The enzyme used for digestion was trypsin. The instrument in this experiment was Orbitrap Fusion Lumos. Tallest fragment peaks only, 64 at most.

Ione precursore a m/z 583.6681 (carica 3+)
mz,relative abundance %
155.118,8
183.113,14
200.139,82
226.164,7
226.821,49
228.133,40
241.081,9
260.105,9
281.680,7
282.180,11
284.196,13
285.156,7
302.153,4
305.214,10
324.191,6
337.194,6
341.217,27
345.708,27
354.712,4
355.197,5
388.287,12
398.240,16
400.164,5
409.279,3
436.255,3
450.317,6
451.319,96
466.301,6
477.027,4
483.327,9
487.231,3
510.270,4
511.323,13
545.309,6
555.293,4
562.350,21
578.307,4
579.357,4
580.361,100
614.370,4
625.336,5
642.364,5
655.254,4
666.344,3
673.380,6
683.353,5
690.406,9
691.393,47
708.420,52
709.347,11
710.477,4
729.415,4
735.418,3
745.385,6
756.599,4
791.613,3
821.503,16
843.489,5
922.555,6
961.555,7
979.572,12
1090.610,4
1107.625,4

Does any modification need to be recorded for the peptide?
Yes, it has a TMTpro tag on K13.

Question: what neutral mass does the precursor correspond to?
1747.982 Da, the result of (m/z minus 1.00728) times 3.

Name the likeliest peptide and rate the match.
  NLLGLMQGTLQEK[TMTpro] [99%]

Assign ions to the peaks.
{"451.319": "y1", "226.164": "y1++", "580.361": "y2", "708.420": "y3", "354.712": "y3++", "821.503": "y4", "922.555": "y5", "979.572": "y6", "1107.625": "y7", "228.133": "b2", "341.217": "b3", "398.240": "b4", "511.323": "b5", "642.364": "b6", "562.350": "y2-H2O", "281.680": "y2-H2O++", "690.406": "y3-H2O", "691.393": "y3-NH3", "345.708": "y3-H2O++", "961.555": "y6-H2O", "1090.610": "y7-NH3", "545.309": "y7-H2O++", "324.191": "b3-NH3", "625.336": "b6-NH3", "200.139": "a2", "483.327": "a5", "614.370": "a6", "260.105": "internal MQ", "284.196": "internal LLG", "302.153": "internal GLM", "305.214": "whole tag"}

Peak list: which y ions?
y1, y2, y3, y4, y5, y6 and y7.

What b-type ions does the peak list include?
b2, b3, b4, b5 and b6.

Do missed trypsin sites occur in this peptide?
Zero missed sites.

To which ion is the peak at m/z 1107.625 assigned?
Identity of m/z 1107.625: y7 - the last 7 residues (QGTLQEK), charge 1+.